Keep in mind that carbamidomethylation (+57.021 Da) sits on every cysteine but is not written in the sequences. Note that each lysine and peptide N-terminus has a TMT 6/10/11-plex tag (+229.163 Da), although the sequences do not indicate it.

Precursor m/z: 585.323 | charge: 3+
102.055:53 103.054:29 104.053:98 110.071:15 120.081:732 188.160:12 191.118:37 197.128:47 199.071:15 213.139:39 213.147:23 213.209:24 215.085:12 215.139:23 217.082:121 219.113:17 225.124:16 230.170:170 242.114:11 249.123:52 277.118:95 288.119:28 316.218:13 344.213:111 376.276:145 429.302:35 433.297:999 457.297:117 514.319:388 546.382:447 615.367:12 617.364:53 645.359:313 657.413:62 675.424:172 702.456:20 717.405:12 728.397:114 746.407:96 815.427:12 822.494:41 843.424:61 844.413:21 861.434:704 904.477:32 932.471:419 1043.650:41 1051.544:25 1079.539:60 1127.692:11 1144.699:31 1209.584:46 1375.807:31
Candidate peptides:
1) NLGMTDAFELGK (99%)
PTMs: only the fixed ones; Calculated monoisotopic mass: 1752.9486 Da; Matched intensity: 93%; Bond coverage: 11 of 11; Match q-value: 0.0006; Source protein: Serpin B6 (SERPINB6, P35237); Location: 288-299; Measured neutral mass: 1752.947 Da
Ions assigned:
imm E 102.055
imm M 104.053
imm F 120.081
internal-AF-CO 191.118
internal-TD-H2O 199.071
internal-TD 217.082
internal-AF 219.113
tag ion 230.170
internal-FE-CO 249.123
internal-FE 277.118
internal-TDA 288.119
a1 316.218
b1 344.213
y1 376.276
a2 429.302
y2 433.297
b2 457.297
b3 514.319
y3 546.382
a4 617.364
b4 645.359
y4-H2O 657.413
y4 675.424
b5-H2O 728.397
b5 746.407
y5 822.494
b6-H2O 843.424
b6-NH3 844.413
b6 861.434
a7 904.477
b7 932.471
a8 1051.544
b8 1079.539

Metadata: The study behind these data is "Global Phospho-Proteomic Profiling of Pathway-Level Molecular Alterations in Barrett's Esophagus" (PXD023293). Material from Homo sapiens was analysed. The digest was prepared with trypsin. Instrument for these spectra: Q Exactive HF-X. Note that fragments of known charge are reported as if singly charged.